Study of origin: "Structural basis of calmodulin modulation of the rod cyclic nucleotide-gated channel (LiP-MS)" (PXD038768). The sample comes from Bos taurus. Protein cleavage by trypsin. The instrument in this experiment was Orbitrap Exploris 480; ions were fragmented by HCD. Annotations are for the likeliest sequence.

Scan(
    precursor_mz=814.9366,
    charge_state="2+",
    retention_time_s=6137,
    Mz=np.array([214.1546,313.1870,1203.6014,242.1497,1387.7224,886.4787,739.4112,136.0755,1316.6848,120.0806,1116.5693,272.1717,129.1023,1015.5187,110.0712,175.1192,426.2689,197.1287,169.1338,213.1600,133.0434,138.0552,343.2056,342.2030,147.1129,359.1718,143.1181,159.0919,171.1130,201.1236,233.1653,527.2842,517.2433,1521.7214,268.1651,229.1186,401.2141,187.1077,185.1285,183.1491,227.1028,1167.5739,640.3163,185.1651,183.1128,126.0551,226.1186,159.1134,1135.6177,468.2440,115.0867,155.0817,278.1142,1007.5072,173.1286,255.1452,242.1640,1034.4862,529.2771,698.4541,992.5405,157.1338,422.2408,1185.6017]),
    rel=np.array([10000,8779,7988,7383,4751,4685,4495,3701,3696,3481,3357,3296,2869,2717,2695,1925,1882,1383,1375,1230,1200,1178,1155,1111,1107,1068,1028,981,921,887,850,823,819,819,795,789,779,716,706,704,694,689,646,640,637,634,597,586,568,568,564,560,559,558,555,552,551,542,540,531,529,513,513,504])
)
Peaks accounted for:
ion	m/z
immonium F	120.0806
internal LA-CO	157.1338
internal LS-CO	173.1286
y1+	175.1192
internal LS-H2O	183.1128
internal LA	185.1285
internal LS	201.1236
a2+	214.1546
internal EP	227.1028
b2+	242.1497
y2-NH3+	255.1452
y2+	272.1717
b3+	313.1870
y3+	401.2141
b4+	426.2689
internal PLQE	468.2440
y4+	529.2771
y6+	739.4112
y7+	886.4787
y8+	1015.5187
y9+	1116.5693
y10+	1203.6014
y11+	1316.6848
y12+	1387.7224
Interpretation: (+57.02)-ALALSTEFPLQEPR
ID confidence: 70%
Measured neutral mass: 1627.859 Da